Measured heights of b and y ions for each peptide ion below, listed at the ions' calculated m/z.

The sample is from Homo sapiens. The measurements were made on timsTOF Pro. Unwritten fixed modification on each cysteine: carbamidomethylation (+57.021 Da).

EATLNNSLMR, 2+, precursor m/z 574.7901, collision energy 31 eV
506.276 : 741 (y(4)+)
620.318 : 999 (y(5)+)
734.361 : 151 (y(6)+)
847.445 : 289 (y(7)+)
948.493 : 295 (y(8)+)

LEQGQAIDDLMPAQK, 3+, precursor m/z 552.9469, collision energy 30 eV
443.261 : 759 (y(4)+)
556.273 : 899 (b(5)+)
574.302 : 699 (y(5)+)
627.310 : 789 (b(6)+)
687.386 : 739 (y(6)+)
802.413 : 999 (y(7)+)
917.440 : 679 (y(8)+)
970.448 : 90 (b(9)+)

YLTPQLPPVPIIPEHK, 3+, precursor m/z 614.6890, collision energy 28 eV
284.172 : 589 (y(2)+)
417.248 : 437 (y(7)++)
510.267 : 999 (y(4)+)
563.835 : 734 (y(10)++)
603.314 : 410 (b(5)+)
620.377 : 628 (y(11)++)
623.351 : 794 (y(5)+)
716.398 : 721 (b(6)+)
736.435 : 615 (y(6)+)
833.488 : 390 (y(7)+)
932.556 : 556 (y(8)+)
1009.572 : 450 (b(9)+)
1029.609 : 60 (y(9)+)
1126.662 : 404 (y(10)+)
1239.746 : 192 (y(11)+)

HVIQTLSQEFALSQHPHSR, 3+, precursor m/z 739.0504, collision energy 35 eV
262.151 : 451 (y(2)+)
350.219 : 417 (b(3)+)
381.194 : 222 (y(6)++)
399.210 : 262 (y(3)+)
496.263 : 999 (y(4)+)
518.775 : 447 (b(9)++)
590.305 : 303 (y(10)++)
592.309 : 383 (b(10)++)
627.828 : 289 (b(11)++)
633.322 : 192 (y(5)+)
654.826 : 272 (y(11)++)
761.380 : 282 (y(6)+)
762.371 : 165 (y(13)++)
779.441 : 242 (b(7)+)
818.913 : 276 (y(14)++)
848.412 : 222 (y(7)+)
933.466 : 155 (y(16)++)
961.496 : 225 (y(8)+)
990.008 : 599 (y(17)++)
1032.533 : 155 (y(9)+)
1036.542 : 249 (b(9)+)
1039.542 : 229 (y(18)++)
1179.602 : 198 (y(10)+)
1183.611 : 161 (b(10)+)
1254.648 : 30 (b(11)+)
1308.644 : 320 (y(11)+)
1582.822 : 195 (b(14)+)

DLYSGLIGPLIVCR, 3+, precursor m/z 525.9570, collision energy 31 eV
335.150 : 411 (y(2)+)
392.182 : 576 (b(3)+)
434.218 : 752 (y(3)+)
536.235 : 999 (b(5)+)
547.302 : 746 (y(4)+)
649.319 : 790 (b(6)+)
660.386 : 455 (y(5)+)
757.439 : 430 (y(6)+)
762.403 : 639 (b(7)+)
814.460 : 544 (y(7)+)
927.544 : 664 (y(8)+)
1040.629 : 360 (y(9)+)
1097.650 : 531 (y(10)+)

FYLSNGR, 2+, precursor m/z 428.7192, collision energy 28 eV
232.140 : 151 (y(2)+)
311.139 : 149 (b(2)+)
346.183 : 197 (y(3)+)
433.215 : 970 (y(4)+)
511.255 : 356 (b(4)+)
546.299 : 999 (y(5)+)
709.363 : 763 (y(6)+)